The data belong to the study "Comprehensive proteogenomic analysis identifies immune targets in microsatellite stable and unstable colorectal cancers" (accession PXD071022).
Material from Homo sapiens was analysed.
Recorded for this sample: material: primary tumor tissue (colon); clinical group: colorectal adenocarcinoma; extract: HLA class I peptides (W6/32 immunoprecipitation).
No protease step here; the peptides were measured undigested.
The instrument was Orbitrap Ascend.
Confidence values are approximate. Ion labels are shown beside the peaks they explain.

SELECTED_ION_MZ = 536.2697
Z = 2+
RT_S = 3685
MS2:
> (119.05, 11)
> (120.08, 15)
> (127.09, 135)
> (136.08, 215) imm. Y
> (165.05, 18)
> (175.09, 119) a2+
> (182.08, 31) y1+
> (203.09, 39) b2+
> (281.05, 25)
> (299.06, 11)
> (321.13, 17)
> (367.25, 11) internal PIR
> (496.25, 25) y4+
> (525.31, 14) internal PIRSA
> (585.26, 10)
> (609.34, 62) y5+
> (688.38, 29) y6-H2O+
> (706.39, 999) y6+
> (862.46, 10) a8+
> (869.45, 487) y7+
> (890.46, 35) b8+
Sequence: AMYPIRSAY, confident, 99%
Elemental formula: C49H74N12O13S
Explained intensity: 90%
From protein: Protein FAM168A (FAM168A, Q92567)
Position in protein: 133-141
Precursor neutral mass: 1070.525 Da
Stretches of unproven order: A1-M2, R6-A8